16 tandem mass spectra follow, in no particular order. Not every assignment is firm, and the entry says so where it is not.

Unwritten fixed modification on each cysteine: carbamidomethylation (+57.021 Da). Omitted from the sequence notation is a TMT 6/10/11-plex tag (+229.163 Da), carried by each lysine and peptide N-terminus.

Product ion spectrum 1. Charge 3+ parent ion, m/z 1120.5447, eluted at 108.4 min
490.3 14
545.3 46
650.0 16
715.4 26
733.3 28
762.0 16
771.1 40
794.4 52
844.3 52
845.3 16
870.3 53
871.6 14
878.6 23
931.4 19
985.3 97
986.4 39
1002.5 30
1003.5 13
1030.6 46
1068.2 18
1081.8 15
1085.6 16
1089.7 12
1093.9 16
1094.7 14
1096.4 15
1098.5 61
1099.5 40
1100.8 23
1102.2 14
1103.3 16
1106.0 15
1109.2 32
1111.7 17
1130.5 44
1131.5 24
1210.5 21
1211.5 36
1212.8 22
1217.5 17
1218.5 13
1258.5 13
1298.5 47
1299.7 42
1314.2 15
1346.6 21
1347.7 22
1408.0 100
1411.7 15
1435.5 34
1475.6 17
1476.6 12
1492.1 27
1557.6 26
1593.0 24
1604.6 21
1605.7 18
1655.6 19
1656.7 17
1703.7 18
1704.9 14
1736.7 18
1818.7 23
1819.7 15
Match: SLDGLESAQSEEEVDELSLIDHNEIMAR picked at isotope +1
Est. probability: 0.98
Annotated peaks: y4 (490.3), b3 (545.3), y11^2+ (650.0), b5 (715.4), y6 (733.3), y13^2+ (771.1), b6 (844.3), b6 isotope (845.3), y7 (870.3), b7 (931.4), y8 (985.3), y8 isotope (986.4), b8 (1002.5), b8 isotope (1003.5), y9 (1098.5), y9 isotope (1099.5), y19-H2O^2+ (1106.0), b9 (1130.5), b9 isotope (1131.5), y10 (1211.5), b10 (1217.5), b10 isotope (1218.5), y22^2+ (1258.5), y11 (1298.5), y11 isotope (1299.7), b11 (1346.6), y25^2+ (1408.0), y12 (1411.7), b24^2+ (1435.5), b12 (1475.6), b12 isotope (1476.6), b25^2+ (1492.1), b26^2+ (1557.6), b27^2+ (1593.0), b13 (1604.6), b13 isotope (1605.7), b14 (1703.7), b15 (1818.7), b15 isotope (1819.7)

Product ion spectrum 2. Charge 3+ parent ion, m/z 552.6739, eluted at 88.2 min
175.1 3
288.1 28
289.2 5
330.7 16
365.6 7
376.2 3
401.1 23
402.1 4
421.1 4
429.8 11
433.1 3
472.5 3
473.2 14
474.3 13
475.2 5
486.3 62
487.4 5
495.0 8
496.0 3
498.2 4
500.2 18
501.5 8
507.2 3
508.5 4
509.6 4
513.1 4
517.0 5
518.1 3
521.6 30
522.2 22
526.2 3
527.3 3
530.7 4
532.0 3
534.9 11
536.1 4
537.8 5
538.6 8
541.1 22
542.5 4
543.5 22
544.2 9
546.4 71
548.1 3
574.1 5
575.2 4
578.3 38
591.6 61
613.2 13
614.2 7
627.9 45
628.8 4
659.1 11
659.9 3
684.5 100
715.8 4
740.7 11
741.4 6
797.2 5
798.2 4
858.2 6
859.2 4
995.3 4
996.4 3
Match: GSLNEQIALVLIR picked at isotope +1
Est. probability: 0.99
Annotated peaks: y1 (175.1), y2 (288.1), y3 (401.1), y3 isotope (402.1), b6^2+ (429.8), b7^2+ (486.3), y4 (500.2), b8^2+ (521.6), precursor-H2O^3+ (546.4), b9^2+ (578.3), y5 (613.2), b10^2+ (627.9), b11^2+ or y6 (684.5), b12^2+ (740.7), b6 (858.2), b6 isotope (859.2)

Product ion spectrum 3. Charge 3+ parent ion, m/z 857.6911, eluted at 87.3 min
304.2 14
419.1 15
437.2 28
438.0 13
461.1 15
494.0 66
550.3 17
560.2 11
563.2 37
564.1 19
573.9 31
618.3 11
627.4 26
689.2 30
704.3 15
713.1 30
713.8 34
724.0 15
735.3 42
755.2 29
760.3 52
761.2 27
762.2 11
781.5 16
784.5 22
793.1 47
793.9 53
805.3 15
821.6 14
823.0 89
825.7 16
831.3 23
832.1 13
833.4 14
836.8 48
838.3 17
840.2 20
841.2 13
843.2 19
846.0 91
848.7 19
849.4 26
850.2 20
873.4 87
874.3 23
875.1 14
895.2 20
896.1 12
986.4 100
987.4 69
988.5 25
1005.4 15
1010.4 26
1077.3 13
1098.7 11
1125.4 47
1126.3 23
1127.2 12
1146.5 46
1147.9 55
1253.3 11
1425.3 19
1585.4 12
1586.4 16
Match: CVAEALLCN[+0.9840]GQDDCGDGSDER
Est. probability: 0.90
Annotated peaks: y2 (304.2), y3 (419.1), a2 (461.1), b3 (560.2), y5 (563.2), y5 isotope (564.1), b8^2+ (573.9), y11-H2O^2+ (618.3), y11^2+ (627.4), b4 (689.2), y13-H2O^2+ (704.3), y13^2+ (713.1), b11^2+ (724.0), y7 (735.3), b5 (760.3), b5 isotope (761.2), b12^2+ (781.5), y14^2+ (793.1), b6 (873.4), b6 isotope (874.3), y8 (895.2), y8 isotope (896.1), b7 (986.4), b7 isotope (987.4), b16^2+ (1005.4), y9 (1010.4), b18^2+ (1077.3), y10 or b19-H2O^2+ (1125.4), b8 (1146.5), y11 (1253.3), y13 (1425.3), y14 (1585.4)

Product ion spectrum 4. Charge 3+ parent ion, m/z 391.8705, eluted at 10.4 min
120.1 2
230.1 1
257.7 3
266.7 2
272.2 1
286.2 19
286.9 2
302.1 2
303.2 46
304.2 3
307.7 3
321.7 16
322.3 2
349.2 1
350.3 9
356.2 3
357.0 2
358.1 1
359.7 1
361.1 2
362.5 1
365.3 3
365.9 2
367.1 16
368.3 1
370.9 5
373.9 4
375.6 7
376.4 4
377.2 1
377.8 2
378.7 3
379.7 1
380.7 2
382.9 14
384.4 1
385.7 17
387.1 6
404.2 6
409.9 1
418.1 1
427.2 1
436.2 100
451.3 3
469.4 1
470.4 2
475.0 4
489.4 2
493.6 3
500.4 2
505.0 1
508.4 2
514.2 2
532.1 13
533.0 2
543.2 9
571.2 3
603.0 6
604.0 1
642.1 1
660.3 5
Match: HFGAGGN[+0.9840]QR
Est. probability: 0.98
Annotated peaks: immonium F (120.1), b3^2+ (286.2), y2 (303.2), b4^2+ (321.7), b5^2+ (350.3), b1 (367.1), b1 isotope (368.3), b6^2+ (378.7), precursor-H2O^3+ (385.7), y8^2+ (404.2), b7^2+ (436.2), y4 (475.0), b2 (514.2), y5 (532.1), y5 isotope (533.0), a3 (543.2), b3 (571.2), y6 (603.0), y6 isotope (604.0), y7 (660.3)

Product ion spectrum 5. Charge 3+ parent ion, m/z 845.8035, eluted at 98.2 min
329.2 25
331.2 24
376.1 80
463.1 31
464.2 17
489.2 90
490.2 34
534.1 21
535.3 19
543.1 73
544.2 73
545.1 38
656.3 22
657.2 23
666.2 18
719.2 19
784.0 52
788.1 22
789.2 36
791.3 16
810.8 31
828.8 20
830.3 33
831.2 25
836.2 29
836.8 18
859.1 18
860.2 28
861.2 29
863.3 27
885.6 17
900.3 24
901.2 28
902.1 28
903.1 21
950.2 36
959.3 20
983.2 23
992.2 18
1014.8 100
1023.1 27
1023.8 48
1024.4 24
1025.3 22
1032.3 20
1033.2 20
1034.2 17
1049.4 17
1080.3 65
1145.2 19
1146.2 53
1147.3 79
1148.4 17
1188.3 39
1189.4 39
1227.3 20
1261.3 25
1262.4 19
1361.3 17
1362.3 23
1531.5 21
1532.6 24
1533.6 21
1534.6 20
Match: TPGLFSQDLPLSVCATELK picked at isotope +1
Est. probability: 0.85
Annotated peaks: b1 (331.2), y1 (376.1), y2 (489.2), y2 isotope (490.2), y4 (719.2), b13-H2O^2+ (784.0), y12^2+ (788.1), y6 (950.2), b16^2+ (959.3), b17^2+ (1023.8), y7-NH3 (1032.3), y7 (1049.4), b18^2+ (1080.3), b9 (1188.3)

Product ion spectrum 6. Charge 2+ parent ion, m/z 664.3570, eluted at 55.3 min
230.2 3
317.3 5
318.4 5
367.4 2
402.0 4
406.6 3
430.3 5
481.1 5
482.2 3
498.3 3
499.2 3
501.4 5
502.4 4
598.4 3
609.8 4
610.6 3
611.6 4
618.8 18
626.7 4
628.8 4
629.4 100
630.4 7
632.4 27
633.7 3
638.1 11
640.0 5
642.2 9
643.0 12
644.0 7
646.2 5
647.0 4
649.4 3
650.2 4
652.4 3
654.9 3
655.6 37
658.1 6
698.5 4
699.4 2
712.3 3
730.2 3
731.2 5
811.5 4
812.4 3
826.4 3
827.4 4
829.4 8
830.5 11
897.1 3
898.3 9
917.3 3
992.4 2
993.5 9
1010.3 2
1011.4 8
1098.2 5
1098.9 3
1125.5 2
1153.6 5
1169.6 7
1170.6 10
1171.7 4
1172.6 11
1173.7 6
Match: SLAQTVYCR picked at isotope +1
Est. probability: 0.99
Annotated peaks: b1 (317.3), b2 (430.3), y3 (498.3), b3 (501.4), b4 (629.4), b4 isotope (630.4), y5 (698.5), y5 isotope (699.4), b6-H2O (811.5), y6 (826.4), b6 (829.4), y8-NH3 (993.5)

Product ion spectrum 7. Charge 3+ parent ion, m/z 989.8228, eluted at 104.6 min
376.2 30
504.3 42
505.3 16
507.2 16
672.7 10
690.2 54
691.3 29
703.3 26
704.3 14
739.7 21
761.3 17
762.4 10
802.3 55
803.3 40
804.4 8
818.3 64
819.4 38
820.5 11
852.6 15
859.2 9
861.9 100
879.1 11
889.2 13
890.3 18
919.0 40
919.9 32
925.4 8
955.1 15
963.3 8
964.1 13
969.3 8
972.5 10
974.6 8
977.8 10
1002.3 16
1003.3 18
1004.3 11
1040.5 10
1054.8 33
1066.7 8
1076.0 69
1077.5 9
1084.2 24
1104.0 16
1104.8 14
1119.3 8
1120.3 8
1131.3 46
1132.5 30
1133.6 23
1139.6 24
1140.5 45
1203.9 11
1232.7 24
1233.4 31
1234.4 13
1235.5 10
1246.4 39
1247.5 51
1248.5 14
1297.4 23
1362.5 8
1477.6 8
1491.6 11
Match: NYPVVSIEDPFDQDDWGAWQK
Est. probability: 0.99
Annotated peaks: y1 (376.2), y2 (504.3), y2 isotope (505.3), b2 (507.2), y3 (690.2), y3 isotope (691.3), b4 (703.3), b4 isotope (704.3), y10^2+ (739.7), y4 (761.3), y4 isotope (762.4), b5 (802.3), y5 (818.3), y5 isotope (819.4), y12^2+ (861.9), b6 (889.2), y13^2+ (919.0), b14^2+ (925.4), b7 (1002.3), y15^2+ (1040.5), b17^2+ (1104.0), y7 (1119.3), b8 (1131.3), b8 isotope (1132.5), b18^2+ (1139.6), b19^2+ (1232.7), b9 (1246.4), y9 (1362.5), y10 (1477.6)

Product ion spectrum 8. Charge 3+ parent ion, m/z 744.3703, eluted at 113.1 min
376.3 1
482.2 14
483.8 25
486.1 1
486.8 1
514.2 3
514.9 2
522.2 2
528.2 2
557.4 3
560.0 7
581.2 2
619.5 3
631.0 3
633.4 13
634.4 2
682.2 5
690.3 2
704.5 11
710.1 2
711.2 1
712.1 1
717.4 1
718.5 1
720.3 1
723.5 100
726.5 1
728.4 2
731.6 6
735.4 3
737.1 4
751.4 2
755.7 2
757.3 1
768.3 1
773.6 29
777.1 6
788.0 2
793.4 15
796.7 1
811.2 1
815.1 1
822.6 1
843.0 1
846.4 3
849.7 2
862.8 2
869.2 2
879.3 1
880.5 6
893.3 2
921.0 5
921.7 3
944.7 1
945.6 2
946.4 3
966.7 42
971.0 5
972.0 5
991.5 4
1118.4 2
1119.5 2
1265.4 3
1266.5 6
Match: IGQPWCFFPPSYPSYR
Est. probability: 0.99
Annotated peaks: y8^2+ (483.8), y9^2+ (557.4), y10^2+ (631.0), b8^2+ (633.4), b9^2+ (682.2), b5-H2O (793.4), y8 (966.7)

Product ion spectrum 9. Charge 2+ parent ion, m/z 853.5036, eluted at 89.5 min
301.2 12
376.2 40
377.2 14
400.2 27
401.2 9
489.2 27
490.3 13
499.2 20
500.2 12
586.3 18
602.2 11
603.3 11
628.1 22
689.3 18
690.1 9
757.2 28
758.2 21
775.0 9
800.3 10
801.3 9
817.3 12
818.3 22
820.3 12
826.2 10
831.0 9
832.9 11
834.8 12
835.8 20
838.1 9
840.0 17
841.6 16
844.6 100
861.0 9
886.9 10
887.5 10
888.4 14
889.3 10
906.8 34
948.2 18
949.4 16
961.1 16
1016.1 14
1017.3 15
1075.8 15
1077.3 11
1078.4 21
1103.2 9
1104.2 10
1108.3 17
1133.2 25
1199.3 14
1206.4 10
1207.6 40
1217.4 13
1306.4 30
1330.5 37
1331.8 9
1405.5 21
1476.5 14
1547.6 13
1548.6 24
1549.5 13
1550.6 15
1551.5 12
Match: AVVEEMQSLLK picked at isotope +1
Est. probability: 0.85
Other contenders: AVVEEMQ[+0.9840]SLLK (0.15)
Either deamidation, or the instrument picked a heavier isotope.
Annotated peaks (best match): b1 (301.2), y1 (376.2), y1 isotope (377.2), b2 (400.2), b2 isotope (401.2), y2 (489.2), b3 (499.2), y3 (602.2), b4 (628.1), y4 (689.3), y4 isotope (690.1), b5 (757.2), y5-NH3 (800.3), y5 (817.3), b6 (888.4), b6 isotope (889.3), y6 (948.2), y7 (1077.3), b8 (1103.2), y8 (1206.4)

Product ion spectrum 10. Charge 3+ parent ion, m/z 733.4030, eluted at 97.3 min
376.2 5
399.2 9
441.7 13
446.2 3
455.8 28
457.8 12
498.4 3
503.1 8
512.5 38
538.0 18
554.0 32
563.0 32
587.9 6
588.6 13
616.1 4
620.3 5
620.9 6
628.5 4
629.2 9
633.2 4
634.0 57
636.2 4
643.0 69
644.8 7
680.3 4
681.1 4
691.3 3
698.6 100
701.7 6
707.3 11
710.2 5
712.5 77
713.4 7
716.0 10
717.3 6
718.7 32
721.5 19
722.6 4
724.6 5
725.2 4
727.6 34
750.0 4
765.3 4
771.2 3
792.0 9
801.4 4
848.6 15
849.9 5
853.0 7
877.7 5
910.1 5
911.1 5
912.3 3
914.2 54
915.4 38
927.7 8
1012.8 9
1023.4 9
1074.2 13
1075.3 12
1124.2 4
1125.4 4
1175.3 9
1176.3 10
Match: PHLGYILTCPSNLGTGLR
Est. probability: 0.99
Annotated peaks: b5^2+ (399.2), b6^2+ (455.8), y9^2+ (457.8), y5 (503.1), b7^2+ (512.5), y10^2+ (538.0), b8^2+ (563.0), y11^2+ (588.6), b4 (634.0), b9^2+ (643.0), y12^2+ (644.8), b10^2+ (691.3), precursor-H2O^3+ (727.6), b12^2+ (792.0), b13^2+ (848.6), b6 (910.1), y9 (914.2), y9 isotope (915.4), b17^2+ (1012.8), b7 (1023.4), y10 (1074.2), y11 (1175.3)

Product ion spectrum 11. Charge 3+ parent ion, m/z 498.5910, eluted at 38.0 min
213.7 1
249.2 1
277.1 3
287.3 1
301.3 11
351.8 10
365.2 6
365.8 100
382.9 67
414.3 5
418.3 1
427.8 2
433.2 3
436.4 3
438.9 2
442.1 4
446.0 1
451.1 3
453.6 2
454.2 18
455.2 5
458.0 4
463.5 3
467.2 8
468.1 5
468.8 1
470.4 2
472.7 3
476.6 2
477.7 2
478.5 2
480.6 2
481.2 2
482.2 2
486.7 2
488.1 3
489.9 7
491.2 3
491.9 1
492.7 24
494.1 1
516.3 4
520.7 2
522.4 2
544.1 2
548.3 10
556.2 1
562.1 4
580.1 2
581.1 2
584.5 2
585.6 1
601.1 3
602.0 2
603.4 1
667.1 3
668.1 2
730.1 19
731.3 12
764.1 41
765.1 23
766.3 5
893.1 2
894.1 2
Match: SHFEPSEYIR
Est. probability: 0.99
Annotated peaks: b3^2+ (301.3), b4^2+ (365.8), y6^2+ (382.9), y3 (451.1), b2 (454.2), b2 isotope (455.2), precursor-H2O^3+ (492.7), y8^2+ (520.7), y4-H2O (562.1), b3 (601.1), y5 (667.1), b4 (730.1), y6 (764.1), y6 isotope (765.1)

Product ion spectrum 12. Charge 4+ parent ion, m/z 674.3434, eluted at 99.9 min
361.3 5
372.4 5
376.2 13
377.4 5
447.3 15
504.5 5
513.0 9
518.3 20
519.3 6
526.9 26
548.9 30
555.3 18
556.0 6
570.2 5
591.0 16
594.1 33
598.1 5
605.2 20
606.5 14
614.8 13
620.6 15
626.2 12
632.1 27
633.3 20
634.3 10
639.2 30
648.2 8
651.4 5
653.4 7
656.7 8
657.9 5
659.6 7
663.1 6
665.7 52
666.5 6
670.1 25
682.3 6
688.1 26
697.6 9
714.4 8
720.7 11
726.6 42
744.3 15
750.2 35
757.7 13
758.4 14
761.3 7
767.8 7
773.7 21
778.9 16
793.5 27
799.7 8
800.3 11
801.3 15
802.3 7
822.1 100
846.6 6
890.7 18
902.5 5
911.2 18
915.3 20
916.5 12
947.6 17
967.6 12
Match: not identified

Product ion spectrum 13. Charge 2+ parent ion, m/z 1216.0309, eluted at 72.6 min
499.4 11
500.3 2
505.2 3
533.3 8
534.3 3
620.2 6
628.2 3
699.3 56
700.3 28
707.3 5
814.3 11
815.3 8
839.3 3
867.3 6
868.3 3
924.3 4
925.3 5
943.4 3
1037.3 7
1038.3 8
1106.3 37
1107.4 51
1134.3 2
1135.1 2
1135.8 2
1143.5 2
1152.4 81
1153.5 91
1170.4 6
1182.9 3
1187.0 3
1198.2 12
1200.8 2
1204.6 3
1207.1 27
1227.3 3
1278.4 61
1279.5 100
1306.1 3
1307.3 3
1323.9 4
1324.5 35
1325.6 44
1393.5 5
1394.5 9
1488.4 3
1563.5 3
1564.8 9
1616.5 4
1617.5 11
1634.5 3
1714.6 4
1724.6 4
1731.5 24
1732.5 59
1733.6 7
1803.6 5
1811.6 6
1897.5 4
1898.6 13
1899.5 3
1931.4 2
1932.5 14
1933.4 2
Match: SSESSCGLDGDYEDAELNPR picked at isotope +1
Est. probability: 0.98
Annotated peaks: y4 (499.4), y4 isotope (500.3), a3 (505.2), b3 (533.3), b3 isotope (534.3), b4 (620.2), y5 (628.2), y6 (699.3), y6 isotope (700.3), b5 (707.3), y7 (814.3), a6 (839.3), b6 (867.3), b6 isotope (868.3), b7 (924.3), y8-H2O (925.3), y8 (943.4), b8 (1037.3), y9 (1106.3), b9-H2O (1134.3), b9 (1152.4), y11 (1278.4), b11 (1324.5), y12 (1393.5), y14 (1563.5), b13 (1616.5), b14-NH3 (1714.6), b14 (1731.5)

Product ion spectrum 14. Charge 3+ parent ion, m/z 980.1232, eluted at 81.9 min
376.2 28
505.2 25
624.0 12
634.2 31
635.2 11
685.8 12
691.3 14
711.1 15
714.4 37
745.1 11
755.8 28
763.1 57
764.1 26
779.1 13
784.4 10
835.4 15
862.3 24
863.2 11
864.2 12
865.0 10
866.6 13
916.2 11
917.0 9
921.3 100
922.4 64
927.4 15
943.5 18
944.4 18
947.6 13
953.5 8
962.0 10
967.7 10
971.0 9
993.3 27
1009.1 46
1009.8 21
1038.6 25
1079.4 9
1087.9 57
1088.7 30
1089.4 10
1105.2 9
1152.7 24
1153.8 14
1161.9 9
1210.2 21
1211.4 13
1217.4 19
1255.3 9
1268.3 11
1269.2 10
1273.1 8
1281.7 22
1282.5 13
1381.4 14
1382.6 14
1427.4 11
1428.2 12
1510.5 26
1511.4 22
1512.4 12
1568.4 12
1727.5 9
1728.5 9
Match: YACSPLPSYLEGCGCMVEEEK picked at isotope +1
Est. probability: 0.99
Annotated peaks: y1 (376.2), y2 (505.2), b3 (624.0), y3 (634.2), y3 isotope (635.2), y9^2+ (685.8), b10^2+ (691.3), b4 (711.1), y10^2+ (714.4), b11^2+ (755.8), y4 (763.1), y4 isotope (764.1), y11^2+ (779.1), b12^2+ (784.4), y12^2+ (835.4), y5 (862.3), y5 isotope (863.2), b13^2+ (864.2), b6 (921.3), b6 isotope (922.4), y6 (993.3), y15^2+ (1009.1), b17^2+ (1087.9), y8 (1210.2), y8 isotope (1211.4), b9 (1268.3), b9 isotope (1269.2), y20^2+ (1273.1), b10 (1381.4), b10 isotope (1382.6), y10 (1427.4), y10 isotope (1428.2), b11 (1510.5), b11 isotope (1511.4), b13 (1727.5), b13 isotope (1728.5)

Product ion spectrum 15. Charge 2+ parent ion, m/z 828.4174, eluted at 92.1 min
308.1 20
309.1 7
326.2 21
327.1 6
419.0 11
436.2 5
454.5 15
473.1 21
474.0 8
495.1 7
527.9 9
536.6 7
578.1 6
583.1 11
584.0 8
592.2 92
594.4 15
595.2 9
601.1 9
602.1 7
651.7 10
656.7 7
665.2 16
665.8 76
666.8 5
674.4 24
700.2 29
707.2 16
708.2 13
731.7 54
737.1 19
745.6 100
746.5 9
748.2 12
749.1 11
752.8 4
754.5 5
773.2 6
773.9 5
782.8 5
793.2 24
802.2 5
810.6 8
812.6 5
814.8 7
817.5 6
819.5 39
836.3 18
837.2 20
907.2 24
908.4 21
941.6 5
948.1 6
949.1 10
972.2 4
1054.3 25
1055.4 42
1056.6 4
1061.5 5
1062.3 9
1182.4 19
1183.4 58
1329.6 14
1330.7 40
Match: QHVLEAFQFCF picked at isotope +1
Est. probability: 0.98
Annotated peaks: y2 (326.2), y3 (473.1), y3 isotope (474.0), b2 (495.1), b7^2+ (527.9), y4-H2O (583.1), b8^2+ (592.2), b3 (594.4), y4 (601.1), b9^2+ (665.2), b4 (707.2), b10^2+ (745.6), y5 (748.2), y6-NH3 (802.2), b5 (836.3), b6 (907.2), y7 (948.1), b7 (1054.3), y8 (1061.5), b8 (1182.4), b9 (1329.6)

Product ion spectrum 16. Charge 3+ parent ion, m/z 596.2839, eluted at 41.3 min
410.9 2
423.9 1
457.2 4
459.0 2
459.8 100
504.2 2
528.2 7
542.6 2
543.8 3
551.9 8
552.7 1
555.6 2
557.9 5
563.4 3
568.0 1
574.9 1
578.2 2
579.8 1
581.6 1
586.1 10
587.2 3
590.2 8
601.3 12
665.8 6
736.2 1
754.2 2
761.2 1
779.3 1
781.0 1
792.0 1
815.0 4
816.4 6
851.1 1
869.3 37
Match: ESKDPADETEAD with a sodium ion in place of a proton (+21.982 Da) (unlocalised)
Est. probability: 0.90
Annotated peaks: y4 (457.2), b4^2+ (459.8), b6^2+ (543.8), y5 (586.1), y5 isotope (587.2), b7^2+ (601.3), b8^2+ (665.8), b11^2+ (816.4), y8 (869.3)

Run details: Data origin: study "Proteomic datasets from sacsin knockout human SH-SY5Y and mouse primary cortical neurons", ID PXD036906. The sample was taken from Mus musculus. The proteins were cleaved with trypsin. The data were collected using CID fragmentation. Fragment tolerance: 0.5 m/z.